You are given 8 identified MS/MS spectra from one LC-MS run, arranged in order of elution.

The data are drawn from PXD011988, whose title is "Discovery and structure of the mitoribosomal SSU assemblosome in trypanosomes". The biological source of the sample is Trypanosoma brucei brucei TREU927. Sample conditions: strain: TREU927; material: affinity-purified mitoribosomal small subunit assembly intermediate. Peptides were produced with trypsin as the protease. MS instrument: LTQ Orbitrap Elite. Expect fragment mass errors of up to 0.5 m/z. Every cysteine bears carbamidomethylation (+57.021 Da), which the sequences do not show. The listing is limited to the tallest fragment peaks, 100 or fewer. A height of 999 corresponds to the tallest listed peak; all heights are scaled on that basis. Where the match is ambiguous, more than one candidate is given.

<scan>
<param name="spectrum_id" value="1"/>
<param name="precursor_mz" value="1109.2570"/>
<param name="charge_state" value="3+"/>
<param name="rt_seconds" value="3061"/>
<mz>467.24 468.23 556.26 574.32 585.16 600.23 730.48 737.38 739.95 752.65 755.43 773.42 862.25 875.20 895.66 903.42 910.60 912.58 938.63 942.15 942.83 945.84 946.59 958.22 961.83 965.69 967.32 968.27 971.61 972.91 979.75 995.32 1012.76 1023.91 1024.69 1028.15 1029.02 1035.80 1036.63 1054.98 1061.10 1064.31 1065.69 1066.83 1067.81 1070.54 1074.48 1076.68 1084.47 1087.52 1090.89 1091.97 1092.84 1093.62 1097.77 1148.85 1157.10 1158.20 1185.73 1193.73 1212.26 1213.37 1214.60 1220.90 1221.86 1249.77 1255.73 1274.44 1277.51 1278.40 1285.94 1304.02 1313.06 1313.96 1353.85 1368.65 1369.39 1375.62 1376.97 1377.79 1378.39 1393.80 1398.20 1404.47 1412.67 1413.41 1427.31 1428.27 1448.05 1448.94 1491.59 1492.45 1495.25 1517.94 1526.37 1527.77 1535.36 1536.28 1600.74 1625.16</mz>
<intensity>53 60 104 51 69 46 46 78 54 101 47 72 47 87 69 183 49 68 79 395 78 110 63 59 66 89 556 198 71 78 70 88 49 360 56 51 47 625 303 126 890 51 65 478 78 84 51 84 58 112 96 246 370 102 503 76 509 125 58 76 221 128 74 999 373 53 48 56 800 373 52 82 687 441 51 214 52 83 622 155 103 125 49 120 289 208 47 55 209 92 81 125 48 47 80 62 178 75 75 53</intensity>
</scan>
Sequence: EQSSAAQAIQELHGSTALGPRPLFVSYALRK
Certainty: very strong, 99%
Annotation: y22++ = 1220.90 | y23++ = 1277.51 | y24++ = 1313.06 | y19++ = 1035.80 | y25++ = 1376.97 | y18++ = 967.32 | y21++ = 1157.10 | y26+++ = 942.15 | y29+++ = 1023.91 | y26++ = 1412.67 | y20++ = 1091.97 | y27++ = 1448.05 | b18-NH3++ or b18-H2O++ = 903.42 | b13+ = 1393.80 | b6-H2O+ = 556.26 | y13++ = 752.65 | y27+++ or y8-H2O+ = 965.69 | b13-H2O+ = 1375.62 | y28++ = 1491.59 | y17++ = 938.63 | y6+ = 737.38 | y10+ = 1193.73 | b8+ = 773.42 | b6+ = 574.32 | b8-H2O+ = 755.43

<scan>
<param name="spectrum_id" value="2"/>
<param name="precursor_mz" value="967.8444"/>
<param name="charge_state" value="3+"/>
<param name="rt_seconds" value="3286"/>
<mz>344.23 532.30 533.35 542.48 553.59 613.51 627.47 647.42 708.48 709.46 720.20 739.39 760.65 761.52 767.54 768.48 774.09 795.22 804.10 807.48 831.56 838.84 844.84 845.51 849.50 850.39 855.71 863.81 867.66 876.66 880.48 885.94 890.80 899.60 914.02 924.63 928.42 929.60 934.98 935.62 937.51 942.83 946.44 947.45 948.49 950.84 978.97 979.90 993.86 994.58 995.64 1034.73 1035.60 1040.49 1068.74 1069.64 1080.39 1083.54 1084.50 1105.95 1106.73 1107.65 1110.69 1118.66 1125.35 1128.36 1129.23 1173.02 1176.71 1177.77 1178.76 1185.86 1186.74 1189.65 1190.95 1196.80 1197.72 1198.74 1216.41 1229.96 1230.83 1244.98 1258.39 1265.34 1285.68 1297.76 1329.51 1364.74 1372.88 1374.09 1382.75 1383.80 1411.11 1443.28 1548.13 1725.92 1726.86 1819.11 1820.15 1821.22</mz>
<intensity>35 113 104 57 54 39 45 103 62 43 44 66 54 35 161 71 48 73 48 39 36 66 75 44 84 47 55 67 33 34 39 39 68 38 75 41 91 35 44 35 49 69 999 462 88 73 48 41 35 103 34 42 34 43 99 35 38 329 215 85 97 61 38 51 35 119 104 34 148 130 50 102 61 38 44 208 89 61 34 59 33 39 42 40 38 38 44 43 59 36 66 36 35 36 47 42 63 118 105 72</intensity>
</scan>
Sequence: ASREPLLPVAAAPVFSVLHPSDDTNAAR
Certainty: very strong, 99%
Annotation: y9+ = 946.44 | y9+ M+1 = 947.45 | y10+ = 1083.54 | y10+ M+1 = 1084.50 | y11+ = 1196.80 | b7+ = 767.54 | b12+ = 1176.71 | b12+ M+1 = 1177.77 | b22++ = 1128.36 | b18+ = 1819.11 | y5+ = 532.30 | b18+ M+1 = 1820.15 | y6+ = 647.42 | b23++ = 1185.86 | y9-H2O+ = 928.42 | y11+ M+1 = 1197.72 | y8+ = 849.50 | b7+ M+1 = 768.48 | y13+ = 1382.75 | b14+ = 1372.88 | y24++ = 1229.96 | b15++ = 760.65 | b16++ = 804.10 | y8+ M+1 = 850.39 | b10+ = 1034.73 | y16+ = 1725.92 | y13+ M+1 = 1383.80 | y9-H2O+ M+1 = 929.60 | b10+ M+1 = 1035.60

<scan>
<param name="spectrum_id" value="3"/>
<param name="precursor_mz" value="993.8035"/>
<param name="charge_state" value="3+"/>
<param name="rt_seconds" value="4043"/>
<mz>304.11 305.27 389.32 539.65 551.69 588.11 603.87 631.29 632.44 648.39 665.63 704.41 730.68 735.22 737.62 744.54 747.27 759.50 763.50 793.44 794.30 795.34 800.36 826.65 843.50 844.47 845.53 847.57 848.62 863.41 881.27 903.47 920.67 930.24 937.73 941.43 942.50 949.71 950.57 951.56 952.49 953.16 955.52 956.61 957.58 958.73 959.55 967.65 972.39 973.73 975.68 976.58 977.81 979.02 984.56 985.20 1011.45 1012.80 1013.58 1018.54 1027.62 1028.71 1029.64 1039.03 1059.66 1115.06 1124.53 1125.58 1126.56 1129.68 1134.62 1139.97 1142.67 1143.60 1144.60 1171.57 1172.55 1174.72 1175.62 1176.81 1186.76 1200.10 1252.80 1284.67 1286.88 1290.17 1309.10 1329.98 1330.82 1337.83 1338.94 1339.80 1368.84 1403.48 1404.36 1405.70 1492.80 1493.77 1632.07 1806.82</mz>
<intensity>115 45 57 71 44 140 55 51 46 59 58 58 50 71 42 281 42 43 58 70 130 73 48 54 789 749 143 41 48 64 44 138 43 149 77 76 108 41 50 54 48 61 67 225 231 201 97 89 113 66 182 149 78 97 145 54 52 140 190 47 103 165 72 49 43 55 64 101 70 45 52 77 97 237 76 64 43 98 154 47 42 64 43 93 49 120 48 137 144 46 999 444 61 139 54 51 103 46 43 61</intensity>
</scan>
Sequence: GVNRFEAERDAIEHALSEMELYDER
Certainty: strong, 90%
Annotation: b23++ = 1338.94 | b13++ = 744.54 | b10++ = 588.11 | b18++ = 1012.80 | b24++ or y23-H2O++ = 1403.48 | b8+ or y15++ = 903.47 | b23-H2O++ or b23-NH3++ = 1329.98 | y2+ = 304.11 | y12+ = 1492.80 | b10+ = 1174.72 | y10+ = 1284.67 | y7+ = 955.52 | y9+ = 1171.57 | y17++ = 1039.03 | y12+ M+1 = 1493.77 | y9+ M+1 = 1172.55 | b9+ = 1059.66

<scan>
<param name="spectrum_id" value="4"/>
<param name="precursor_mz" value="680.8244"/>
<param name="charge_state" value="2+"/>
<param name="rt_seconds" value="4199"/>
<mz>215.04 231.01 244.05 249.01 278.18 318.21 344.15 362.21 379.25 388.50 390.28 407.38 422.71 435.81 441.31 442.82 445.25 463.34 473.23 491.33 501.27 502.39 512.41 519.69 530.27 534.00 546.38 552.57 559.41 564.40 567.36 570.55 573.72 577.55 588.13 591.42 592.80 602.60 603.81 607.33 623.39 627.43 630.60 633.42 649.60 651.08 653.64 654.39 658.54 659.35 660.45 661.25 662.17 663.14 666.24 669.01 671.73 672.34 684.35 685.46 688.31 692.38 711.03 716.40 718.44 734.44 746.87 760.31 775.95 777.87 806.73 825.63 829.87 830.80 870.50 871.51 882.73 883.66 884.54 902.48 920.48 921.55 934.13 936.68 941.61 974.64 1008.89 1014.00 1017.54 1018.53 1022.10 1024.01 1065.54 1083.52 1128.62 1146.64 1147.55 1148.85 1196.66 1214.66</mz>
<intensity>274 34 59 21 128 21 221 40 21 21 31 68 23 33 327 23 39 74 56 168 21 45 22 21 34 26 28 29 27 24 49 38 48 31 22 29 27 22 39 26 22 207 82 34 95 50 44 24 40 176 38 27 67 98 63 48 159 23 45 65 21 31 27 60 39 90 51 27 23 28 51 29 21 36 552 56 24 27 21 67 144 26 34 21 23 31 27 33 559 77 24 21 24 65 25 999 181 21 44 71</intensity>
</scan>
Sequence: TLEFWGWYMK
Certainty: very strong, 99%
Annotation: y8+ = 1146.64 | y7+ = 1017.54 | y6+ = 870.50 | y3+ = 441.31 | b2+ = 215.04 | b3+ = 344.15 | y4+ = 627.43 | y8+ M+1 = 1147.55 | b5-H2O+ = 659.35 | b4+ = 491.33 | precursor-H2O++ = 671.73 | b7+ = 920.48 | y2+ = 278.18 | b6+ = 734.44 | y9++ = 630.60 | y7+ M+1 = 1018.53 | a4+ = 463.34 | b9+ = 1214.66 | b7-H2O+ = 902.48 | b8+ = 1083.52 | b6-H2O+ = 716.40 | y6+ M+1 = 871.51 | b4-H2O+ = 473.23 | y5+ = 684.35 | b9-H2O+ = 1196.66 | b5-H2O+ M+1 = 660.45 | b7+ M+1 = 921.55 | y8-H2O+ = 1128.62 | b8-H2O+ = 1065.54

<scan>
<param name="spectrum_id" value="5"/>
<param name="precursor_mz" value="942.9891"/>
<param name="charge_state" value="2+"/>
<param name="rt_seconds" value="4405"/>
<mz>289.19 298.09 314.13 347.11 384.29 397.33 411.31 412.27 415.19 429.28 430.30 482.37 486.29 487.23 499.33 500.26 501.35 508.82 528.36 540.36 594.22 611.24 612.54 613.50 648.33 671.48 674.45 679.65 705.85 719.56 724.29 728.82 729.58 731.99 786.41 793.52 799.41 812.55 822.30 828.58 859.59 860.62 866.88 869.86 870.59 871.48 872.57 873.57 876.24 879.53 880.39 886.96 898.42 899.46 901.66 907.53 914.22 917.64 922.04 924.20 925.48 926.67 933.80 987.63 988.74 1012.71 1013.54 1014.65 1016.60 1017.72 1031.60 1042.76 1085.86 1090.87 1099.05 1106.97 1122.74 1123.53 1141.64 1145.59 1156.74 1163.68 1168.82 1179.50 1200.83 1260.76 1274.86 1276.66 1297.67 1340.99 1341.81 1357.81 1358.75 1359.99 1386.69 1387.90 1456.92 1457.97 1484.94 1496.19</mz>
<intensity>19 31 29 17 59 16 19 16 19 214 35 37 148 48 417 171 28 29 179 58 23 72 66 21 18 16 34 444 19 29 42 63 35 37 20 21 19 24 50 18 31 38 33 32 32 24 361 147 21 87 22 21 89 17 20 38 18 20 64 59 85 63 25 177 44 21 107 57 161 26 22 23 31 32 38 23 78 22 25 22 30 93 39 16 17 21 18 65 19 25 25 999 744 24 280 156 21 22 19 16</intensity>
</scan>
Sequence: IEWVPCLDPYLPINR
Certainty: very strong, 99%
Annotation: y11+ = 1357.81 | y11+ M+1 = 1358.75 | y11++ = 679.65 | y4+ = 499.33 | y7+ = 872.57 | b11+ = 1386.69 | b3+ = 429.28 | b4+ = 528.36 | y8+ = 987.63 | y4+ M+1 = 500.26 | y7+ M+1 = 873.57 | b8+ = 1013.54 | b7+ = 898.42 | y5+ = 612.54 | y3-H2O+ = 384.29 | b8+ M+1 = 1014.65 | y8+ M+1 = 988.74 | y4-NH3+ = 482.37 | b3+ M+1 = 430.30 | y12+ M+1 = 1457.97 | y5+ M+1 = 613.50 | y10+ = 1260.76 | y12+ = 1456.92 | y2+ = 289.19 | b3-H2O+ = 411.31 | b7+ M+1 = 899.46

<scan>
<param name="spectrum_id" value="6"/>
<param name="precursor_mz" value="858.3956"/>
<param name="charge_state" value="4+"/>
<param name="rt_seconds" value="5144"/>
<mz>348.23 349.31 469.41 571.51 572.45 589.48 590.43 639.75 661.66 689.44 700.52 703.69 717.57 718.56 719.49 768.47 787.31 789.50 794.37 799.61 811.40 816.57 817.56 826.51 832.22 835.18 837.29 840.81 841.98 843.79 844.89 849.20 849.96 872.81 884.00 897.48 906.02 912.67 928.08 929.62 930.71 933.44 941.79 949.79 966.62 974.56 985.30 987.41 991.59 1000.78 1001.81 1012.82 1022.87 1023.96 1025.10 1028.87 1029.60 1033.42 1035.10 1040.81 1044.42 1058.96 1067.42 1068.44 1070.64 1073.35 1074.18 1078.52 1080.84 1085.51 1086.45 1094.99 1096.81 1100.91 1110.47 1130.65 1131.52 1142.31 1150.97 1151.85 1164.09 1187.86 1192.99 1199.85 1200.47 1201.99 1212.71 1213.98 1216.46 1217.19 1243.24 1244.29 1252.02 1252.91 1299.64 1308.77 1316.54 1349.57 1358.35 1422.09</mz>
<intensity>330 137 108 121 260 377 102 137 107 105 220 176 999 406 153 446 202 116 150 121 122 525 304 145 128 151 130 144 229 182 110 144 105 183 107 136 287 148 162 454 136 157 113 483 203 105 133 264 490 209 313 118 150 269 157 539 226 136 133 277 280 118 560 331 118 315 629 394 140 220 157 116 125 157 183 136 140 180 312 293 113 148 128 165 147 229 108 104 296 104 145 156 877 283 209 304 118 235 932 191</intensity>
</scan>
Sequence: NVEIPHYYLFEECCAENMMALVQQLNSK
Certainty: strong, 90%
Annotation: y6+ = 717.57 | y7+ = 816.57 | y8+ = 929.62 | y6+ M+1 = 718.56 | y5+ = 589.48 | y3+ = 348.23 | y26+++ = 1073.35 | b18++ = 1150.97 | y7+ M+1 = 817.56 | y5-NH3+ = 572.45 | y9+ = 1000.78 | b11++ = 703.69 | b14++ = 928.08 | y8+ M+1 = 930.71 | y5+ M+1 = 590.43

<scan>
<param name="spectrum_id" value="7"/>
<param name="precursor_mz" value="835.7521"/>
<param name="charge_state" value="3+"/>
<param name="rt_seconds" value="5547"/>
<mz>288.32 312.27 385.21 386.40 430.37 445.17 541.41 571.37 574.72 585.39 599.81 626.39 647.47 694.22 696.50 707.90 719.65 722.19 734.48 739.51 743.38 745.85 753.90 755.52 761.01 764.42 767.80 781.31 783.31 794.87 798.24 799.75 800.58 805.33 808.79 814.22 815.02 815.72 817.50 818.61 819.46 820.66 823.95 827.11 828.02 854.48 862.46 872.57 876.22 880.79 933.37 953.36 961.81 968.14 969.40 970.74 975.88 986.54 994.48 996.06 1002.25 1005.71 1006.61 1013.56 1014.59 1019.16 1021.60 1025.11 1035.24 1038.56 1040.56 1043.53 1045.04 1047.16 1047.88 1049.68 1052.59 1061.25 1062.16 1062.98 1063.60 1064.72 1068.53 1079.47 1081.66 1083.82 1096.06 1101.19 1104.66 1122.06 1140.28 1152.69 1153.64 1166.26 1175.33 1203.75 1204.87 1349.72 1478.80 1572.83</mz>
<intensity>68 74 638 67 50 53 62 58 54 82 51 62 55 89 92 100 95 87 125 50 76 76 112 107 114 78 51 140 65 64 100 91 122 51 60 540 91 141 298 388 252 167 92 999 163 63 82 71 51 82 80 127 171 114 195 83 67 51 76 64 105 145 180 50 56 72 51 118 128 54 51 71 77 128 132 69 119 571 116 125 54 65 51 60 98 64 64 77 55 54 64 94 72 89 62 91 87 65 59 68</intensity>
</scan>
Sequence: NCLGGPGAAVALAVSYAASM[+15.9949]GWPLR
Certainty: strong, 90%
Annotation: y3+ = 385.21 | b22++ = 1061.25 | b9-NH3+ = 781.31 | b21++ = 968.14 | b9+ = 798.24 | b12+ = 1081.66 | b13+ = 1152.69 | b24++ = 1166.26 | y7+ = 862.46 | y8+ = 933.37 | b13+ M+1 = 1153.64 | y2+ = 288.32 | b17+ = 1572.83 | y3+ M+1 = 386.40 | y16++ = 854.48 | b12++ = 541.41 | b14++ = 626.39 | y4+ = 571.37 | b12-H2O+ = 1063.60 | b4+ = 445.17 | y9-H2O+ = 986.54

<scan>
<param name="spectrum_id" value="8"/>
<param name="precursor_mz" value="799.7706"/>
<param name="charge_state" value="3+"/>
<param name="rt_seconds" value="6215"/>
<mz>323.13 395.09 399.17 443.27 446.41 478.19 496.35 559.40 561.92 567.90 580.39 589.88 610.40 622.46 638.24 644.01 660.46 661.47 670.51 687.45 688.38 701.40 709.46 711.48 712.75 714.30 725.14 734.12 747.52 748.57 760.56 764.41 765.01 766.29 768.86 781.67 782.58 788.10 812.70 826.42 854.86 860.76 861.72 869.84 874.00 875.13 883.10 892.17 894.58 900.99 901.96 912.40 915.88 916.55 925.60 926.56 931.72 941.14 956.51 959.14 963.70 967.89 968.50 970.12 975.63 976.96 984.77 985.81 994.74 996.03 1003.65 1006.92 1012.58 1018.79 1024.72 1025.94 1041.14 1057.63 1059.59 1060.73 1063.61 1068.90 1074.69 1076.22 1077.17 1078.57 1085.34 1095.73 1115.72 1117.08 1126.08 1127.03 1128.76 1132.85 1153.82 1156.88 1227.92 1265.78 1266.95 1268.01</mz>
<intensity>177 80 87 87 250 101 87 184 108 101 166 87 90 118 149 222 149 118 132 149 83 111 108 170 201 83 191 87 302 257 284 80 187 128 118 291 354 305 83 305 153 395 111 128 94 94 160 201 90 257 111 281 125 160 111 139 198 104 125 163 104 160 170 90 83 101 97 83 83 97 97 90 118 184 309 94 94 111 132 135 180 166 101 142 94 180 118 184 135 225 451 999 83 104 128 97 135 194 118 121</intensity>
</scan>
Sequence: ENPASVVDLVAGLNSALSTLEAVK
Certainty: very strong, 99%
Annotation: b23++ = 1126.08 | y8+ or b18-H2O++ = 860.76 | b10+ = 1024.72 | b17++ = 826.42 | y7+ = 747.52 | y4+ = 446.41 | y9+ = 931.72 | b13+ = 1265.78 | y5+ = 559.40 | y10+ = 1018.79 | b11+ = 1095.73 | b6-H2O+ = 580.39 | y6+ = 660.46 | y14++ = 687.45 | y11-NH3+ = 1115.72 | b18++ = 869.84 | b13+ M+1 = 1266.95 | b9+ = 925.60 | y11+ = 1132.85 | b20++ = 976.96 | b21++ = 1041.14 | b15++ = 734.12